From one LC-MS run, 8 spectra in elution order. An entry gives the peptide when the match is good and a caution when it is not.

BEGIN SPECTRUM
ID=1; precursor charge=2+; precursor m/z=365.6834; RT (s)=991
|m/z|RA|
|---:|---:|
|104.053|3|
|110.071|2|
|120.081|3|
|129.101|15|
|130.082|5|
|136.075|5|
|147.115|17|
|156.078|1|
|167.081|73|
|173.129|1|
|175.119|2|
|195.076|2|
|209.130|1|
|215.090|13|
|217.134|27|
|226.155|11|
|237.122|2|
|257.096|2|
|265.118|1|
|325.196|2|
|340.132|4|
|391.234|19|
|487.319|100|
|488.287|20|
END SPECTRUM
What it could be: unknown

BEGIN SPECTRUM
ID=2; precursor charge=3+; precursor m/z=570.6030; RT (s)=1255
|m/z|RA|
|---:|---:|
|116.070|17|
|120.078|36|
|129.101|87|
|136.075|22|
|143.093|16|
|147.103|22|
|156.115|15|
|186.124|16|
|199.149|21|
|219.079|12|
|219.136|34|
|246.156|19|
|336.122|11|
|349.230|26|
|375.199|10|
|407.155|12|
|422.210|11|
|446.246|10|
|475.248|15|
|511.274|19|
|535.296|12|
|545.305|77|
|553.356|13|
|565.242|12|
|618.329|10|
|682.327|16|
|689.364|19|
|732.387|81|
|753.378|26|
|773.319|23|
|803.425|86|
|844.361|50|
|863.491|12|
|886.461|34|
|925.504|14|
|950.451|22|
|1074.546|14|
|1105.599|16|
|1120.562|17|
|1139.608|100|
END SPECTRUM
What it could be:
#1 AGAHTDYGALAM[Oxidation]LM[Oxidation]QK | 90%
Molecular formula: C72H116N20O24S2; Calculated monoisotopic mass: 1708.7913 Da; Residues whose order the peaks leave open: A1-G8, M14-K16
Annotation: 136.075 -> Imm-Y | 422.210 -> y3 | 535.296 -> y4 | 618.329 -> y5-64 | 682.327 -> y5 | 689.364 -> y6-64 | 753.378 -> y6 | 773.319 -> b8 | 844.361 -> b9

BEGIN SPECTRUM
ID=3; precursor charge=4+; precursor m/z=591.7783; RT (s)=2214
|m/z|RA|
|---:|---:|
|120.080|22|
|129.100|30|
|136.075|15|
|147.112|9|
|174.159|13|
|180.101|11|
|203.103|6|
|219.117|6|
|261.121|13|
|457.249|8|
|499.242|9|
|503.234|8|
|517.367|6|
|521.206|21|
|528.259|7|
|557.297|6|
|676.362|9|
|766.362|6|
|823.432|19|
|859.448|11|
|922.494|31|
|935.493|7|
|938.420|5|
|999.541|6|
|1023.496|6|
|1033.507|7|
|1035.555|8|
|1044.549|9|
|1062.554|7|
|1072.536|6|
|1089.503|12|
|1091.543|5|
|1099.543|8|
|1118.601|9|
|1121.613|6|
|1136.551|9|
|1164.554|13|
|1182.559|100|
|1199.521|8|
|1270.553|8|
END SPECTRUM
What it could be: no peptide assigned

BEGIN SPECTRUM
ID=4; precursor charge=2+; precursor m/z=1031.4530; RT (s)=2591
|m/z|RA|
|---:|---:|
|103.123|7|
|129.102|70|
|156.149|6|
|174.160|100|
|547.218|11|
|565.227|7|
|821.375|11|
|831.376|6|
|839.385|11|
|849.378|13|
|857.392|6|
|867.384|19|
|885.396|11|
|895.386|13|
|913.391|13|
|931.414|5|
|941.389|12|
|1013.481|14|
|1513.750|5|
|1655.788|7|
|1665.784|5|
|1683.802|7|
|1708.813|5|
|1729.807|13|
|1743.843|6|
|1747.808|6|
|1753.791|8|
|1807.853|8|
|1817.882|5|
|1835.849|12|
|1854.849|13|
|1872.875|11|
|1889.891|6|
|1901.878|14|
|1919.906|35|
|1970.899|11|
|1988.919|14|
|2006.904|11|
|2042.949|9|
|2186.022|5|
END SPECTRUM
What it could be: not identified

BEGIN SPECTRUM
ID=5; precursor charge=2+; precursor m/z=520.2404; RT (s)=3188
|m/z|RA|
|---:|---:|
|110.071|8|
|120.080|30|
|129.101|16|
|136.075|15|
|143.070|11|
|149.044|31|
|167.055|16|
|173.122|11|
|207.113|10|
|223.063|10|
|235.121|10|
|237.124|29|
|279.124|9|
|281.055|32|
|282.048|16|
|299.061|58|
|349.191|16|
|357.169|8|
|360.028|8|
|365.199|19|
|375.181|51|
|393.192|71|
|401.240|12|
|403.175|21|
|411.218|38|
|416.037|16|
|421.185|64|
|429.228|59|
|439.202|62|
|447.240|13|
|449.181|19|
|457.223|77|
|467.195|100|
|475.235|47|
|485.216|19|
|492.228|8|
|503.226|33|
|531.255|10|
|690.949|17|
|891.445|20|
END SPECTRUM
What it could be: unidentified

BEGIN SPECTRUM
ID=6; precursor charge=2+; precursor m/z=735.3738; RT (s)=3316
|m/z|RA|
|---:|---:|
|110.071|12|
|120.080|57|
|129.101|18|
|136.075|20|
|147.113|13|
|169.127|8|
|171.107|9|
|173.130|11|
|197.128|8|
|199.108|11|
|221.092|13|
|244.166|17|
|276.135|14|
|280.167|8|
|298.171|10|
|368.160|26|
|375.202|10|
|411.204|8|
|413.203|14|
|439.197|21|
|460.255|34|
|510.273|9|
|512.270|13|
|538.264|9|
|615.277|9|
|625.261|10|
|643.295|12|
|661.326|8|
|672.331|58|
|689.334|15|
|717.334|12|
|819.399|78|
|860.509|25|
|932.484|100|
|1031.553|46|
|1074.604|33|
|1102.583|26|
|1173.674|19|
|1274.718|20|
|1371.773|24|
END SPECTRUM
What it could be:
#1 YGFAVIFPDTSPR | 98%
Molecular formula: C70H100N16O19; Calculated monoisotopic mass: 1468.7351 Da; Residues whose order the peaks leave open: Y1-G2, P8-D9, T10-R13
Annotation: 120.080 -> Imm-F | 136.075 -> Imm-Y | 221.092 -> b2 | 276.135 -> int(GFA) | 368.160 -> b3 | 375.202 -> int(GFAV) | 411.204 -> a4 | 439.197 -> b4 | 460.255 -> y4 | 510.273 -> a5 | 538.264 -> b5 | 672.331 -> y6 | 819.399 -> y7 | 932.484 -> y8 | 1031.553 -> y9 | 1102.583 -> y10

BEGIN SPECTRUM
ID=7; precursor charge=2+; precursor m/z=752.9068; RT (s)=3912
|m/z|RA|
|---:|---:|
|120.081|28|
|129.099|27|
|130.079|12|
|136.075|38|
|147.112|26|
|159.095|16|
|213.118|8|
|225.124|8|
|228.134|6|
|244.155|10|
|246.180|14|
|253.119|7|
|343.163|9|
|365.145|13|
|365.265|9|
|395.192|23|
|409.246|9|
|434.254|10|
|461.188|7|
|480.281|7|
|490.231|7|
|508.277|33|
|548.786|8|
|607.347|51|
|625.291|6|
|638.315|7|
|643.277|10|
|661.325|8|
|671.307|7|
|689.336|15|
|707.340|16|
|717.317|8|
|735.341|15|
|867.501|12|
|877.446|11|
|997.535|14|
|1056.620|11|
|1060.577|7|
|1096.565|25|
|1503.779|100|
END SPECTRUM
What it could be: unassigned

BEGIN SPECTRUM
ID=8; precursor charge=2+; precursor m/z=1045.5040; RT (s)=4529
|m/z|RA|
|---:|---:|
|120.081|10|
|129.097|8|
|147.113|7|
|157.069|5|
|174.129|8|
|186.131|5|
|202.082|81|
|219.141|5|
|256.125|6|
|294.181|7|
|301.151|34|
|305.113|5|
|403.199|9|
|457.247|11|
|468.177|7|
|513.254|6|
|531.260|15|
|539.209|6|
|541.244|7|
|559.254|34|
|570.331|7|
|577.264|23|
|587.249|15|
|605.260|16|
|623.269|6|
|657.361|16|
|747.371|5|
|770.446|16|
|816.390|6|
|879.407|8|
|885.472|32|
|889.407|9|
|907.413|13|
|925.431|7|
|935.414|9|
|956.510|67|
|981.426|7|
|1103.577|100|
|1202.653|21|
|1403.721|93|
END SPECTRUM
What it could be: no confident match

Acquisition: For digestion, trypsin was used.